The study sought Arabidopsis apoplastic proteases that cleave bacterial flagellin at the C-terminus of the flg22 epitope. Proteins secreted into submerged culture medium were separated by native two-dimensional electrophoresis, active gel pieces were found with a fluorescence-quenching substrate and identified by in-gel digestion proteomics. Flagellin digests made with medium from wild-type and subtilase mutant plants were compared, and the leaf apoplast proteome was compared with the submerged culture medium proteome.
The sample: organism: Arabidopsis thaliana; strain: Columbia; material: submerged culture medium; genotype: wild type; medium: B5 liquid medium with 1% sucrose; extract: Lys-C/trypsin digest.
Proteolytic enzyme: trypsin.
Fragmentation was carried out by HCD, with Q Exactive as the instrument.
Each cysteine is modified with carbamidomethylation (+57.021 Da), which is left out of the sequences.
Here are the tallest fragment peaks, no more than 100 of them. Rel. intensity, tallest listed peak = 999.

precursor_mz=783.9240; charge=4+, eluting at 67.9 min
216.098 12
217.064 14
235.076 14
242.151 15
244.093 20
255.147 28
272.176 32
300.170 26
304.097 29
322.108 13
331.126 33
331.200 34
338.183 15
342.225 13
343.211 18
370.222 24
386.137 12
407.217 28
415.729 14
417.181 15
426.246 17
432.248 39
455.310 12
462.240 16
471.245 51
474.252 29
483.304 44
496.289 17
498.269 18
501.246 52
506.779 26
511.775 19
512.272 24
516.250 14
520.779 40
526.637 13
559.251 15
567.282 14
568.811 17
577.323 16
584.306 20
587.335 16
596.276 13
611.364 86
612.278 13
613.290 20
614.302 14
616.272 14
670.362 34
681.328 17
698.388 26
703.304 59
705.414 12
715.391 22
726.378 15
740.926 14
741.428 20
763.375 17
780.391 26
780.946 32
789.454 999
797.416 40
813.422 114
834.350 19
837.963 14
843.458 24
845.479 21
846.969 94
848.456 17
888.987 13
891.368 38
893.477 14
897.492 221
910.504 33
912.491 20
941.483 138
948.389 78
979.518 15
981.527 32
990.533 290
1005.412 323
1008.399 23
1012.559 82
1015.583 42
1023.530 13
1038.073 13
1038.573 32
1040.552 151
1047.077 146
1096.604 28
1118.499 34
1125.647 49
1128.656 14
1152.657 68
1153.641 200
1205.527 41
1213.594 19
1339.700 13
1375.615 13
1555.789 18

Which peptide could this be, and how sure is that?
GRGVLQSDQVLWTDPATRPIVQQLMAPR
Probability: 0.99

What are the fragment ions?
  216.10 int QS
  242.15 int LQ
  244.09 int DQ
  255.15 y2-NH3
  272.18 y2
  300.17 int LW
  331.13 int QSD
  342.23 a4
  343.21 y3
  370.22 b4
  407.22 b8^2+
  426.25 int PATR
  455.31 a5
  462.24 b9-H2O^2+
  471.25 b9^2+
  474.25 y4
  483.30 b5
  511.78 b10-H2O^2+
  512.27 b10-NH3^2+
  516.25 int LWTD
  520.78 b10^2+
  526.64 y14^3+
  568.81 b11-NH3^2+
  577.32 b11^2+
  587.34 y5
  611.36 b6
  670.36 b12^2+
  698.39 b7
  705.41 y12^2+
  715.39 y6
  740.93 y13^2+
  741.43 y13^2+ isotope
  780.95 y14-NH3^2+
  789.45 y14^2+
  813.42 b8
  837.96 y15-H2O^2+
  843.46 y7
  846.97 y15^2+
  888.99 y16-NH3^2+
  897.49 y16^2+
  941.48 b9
  981.53 y17-H2O^2+
  990.53 y17^2+
  1012.56 a10
  1023.53 b10-NH3
  1038.07 y18-H2O^2+
  1038.57 y9-NH3
  1040.55 b10
  1047.08 y18^2+
  1096.60 y19^2+
  1125.65 a11
  1152.66 y10
  1153.64 b11
  1339.70 b12
  1555.79 b14

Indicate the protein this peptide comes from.
Peroxidase 71 (PER71, Q43387, Arabidopsis thaliana), residues 266 to 293; it is shared, with other genes numbering 2.

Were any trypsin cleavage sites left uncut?
1, namely after R2.